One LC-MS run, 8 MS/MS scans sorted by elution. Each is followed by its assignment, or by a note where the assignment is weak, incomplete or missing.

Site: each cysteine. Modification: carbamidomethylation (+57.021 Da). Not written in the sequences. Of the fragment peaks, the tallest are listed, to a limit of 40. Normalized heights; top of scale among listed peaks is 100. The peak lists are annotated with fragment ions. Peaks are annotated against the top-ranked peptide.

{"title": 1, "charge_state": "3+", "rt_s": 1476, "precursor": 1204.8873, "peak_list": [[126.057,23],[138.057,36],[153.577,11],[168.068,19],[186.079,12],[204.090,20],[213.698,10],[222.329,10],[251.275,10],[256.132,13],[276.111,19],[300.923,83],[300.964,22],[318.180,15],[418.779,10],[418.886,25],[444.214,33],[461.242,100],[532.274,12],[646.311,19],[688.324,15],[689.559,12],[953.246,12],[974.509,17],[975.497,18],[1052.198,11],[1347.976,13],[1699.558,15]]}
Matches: unidentified

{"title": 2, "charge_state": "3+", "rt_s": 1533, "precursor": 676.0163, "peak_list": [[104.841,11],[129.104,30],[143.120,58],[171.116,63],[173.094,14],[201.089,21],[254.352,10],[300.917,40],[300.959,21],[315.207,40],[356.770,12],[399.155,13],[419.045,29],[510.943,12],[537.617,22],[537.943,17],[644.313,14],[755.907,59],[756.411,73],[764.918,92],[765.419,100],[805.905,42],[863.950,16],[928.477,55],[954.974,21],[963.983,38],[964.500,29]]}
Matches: unidentified

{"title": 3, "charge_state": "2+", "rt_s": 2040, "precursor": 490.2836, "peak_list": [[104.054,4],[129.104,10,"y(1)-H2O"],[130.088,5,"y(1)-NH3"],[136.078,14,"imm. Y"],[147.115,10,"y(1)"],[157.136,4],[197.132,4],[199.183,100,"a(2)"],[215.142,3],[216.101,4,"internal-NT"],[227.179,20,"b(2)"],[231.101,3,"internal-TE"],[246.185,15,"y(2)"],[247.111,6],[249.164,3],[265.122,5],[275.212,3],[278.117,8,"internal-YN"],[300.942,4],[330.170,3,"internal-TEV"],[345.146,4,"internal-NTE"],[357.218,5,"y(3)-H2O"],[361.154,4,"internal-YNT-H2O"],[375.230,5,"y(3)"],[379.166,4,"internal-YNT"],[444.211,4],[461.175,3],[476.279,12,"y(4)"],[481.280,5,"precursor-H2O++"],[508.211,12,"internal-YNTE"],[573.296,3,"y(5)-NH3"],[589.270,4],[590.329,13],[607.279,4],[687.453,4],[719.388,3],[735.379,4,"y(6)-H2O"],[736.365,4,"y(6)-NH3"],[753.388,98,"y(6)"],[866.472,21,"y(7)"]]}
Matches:
1) IIYNTEVK (prob. 95%)

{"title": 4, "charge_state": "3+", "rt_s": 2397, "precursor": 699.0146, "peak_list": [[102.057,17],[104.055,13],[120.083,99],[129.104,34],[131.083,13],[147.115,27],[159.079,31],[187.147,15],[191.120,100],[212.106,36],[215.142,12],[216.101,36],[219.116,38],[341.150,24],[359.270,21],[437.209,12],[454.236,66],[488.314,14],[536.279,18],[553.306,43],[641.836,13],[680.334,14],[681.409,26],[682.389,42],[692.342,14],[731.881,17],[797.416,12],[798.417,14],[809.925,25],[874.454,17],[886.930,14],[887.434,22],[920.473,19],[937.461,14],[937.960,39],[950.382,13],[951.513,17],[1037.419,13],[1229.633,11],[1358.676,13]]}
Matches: unidentified

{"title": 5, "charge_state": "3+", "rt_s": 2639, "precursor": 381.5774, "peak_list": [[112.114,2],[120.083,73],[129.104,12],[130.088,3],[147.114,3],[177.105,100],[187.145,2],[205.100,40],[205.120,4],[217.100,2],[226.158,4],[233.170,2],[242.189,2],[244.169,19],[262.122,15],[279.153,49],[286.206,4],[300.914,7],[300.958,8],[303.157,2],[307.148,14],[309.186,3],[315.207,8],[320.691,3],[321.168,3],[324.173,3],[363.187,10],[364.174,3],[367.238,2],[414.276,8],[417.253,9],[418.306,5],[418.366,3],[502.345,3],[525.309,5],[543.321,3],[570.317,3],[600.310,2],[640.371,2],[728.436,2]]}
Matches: unknown

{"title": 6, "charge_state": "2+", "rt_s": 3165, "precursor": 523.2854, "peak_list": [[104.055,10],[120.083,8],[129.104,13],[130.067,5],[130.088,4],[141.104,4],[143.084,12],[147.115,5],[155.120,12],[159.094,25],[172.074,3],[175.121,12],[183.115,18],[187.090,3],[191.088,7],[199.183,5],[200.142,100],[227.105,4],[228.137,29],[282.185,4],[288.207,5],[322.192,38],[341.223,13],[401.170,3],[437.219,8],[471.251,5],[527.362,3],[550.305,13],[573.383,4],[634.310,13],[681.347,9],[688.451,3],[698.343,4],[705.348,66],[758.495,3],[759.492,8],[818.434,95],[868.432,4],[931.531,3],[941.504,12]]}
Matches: unidentified

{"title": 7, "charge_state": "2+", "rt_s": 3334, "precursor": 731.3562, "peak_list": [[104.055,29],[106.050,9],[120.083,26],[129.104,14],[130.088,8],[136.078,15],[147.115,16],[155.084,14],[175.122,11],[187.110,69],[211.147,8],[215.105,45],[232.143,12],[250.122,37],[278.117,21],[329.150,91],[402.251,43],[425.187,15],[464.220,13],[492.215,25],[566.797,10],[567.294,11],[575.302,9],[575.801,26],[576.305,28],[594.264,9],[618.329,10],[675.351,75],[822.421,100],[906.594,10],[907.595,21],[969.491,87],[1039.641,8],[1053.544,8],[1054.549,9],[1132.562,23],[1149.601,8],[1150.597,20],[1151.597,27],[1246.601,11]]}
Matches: unknown

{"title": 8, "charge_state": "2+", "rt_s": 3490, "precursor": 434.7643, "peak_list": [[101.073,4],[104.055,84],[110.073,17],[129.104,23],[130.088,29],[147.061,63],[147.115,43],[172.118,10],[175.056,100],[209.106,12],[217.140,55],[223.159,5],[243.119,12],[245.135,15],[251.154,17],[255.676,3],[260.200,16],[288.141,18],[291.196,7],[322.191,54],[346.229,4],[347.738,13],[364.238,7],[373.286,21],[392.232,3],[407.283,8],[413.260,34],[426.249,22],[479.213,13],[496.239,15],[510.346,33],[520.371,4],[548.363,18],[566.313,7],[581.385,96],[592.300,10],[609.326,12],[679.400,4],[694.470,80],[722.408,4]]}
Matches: no peptide assigned

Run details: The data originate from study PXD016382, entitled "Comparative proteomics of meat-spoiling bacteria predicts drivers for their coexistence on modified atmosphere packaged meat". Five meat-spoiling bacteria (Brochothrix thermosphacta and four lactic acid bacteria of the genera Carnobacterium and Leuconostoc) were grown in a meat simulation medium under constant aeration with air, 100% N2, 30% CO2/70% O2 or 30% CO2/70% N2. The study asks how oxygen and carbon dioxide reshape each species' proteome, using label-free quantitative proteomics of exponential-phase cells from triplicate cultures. Recorded for this sample: material: bacterial cells; medium: meat simulation medium; time: exponential growth phase. Cleaved with trypsin. Fragmentation: HCD; instrument: Q Exactive HF-X.